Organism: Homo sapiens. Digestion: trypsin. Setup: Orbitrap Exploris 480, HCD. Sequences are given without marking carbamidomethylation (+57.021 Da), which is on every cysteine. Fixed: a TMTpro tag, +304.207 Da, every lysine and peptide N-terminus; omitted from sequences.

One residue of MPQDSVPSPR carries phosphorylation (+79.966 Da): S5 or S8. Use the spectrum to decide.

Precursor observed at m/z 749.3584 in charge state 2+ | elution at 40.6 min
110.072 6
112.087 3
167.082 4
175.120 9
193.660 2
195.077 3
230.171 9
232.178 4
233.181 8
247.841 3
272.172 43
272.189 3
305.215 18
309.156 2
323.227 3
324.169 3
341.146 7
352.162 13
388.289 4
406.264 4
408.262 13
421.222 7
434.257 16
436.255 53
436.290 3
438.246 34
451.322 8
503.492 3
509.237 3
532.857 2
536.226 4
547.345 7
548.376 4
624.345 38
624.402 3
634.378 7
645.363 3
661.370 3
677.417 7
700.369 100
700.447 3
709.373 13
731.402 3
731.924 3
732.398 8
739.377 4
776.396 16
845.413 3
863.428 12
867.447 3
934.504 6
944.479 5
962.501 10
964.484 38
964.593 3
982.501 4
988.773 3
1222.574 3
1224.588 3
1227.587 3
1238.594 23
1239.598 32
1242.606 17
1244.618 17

y(4) at 536.226, b(5) at 863.428 and b(6) at 962.501: consistent with S8, not with S5. Site = S8; peptide = MPQDSVPS[+79.9663]PR.

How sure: confident, 99%
Explained peaks: y(1) at 175.120 | y(2) at 272.172 | y(4) at 536.226 | b(1) at 436.255 | b(3) at 661.370 | b(4) at 776.396 | b(5) at 863.428 | b(6) at 962.501 | y(4)-H3PO4 at 438.246 | y(6)-H3PO4 at 624.345 | y(7)-H3PO4 at 739.377 | y(9)-H3PO4 at 964.484 | b(5)-H2O at 845.413 | b(6)-H2O at 944.479 | a(1) at 408.262 | a(6) at 934.504 | precursor-H3PO4^2+ at 700.369 | int PQD at 341.146 | Imm-R-NH3 at 112.087 | tag ion at 305.215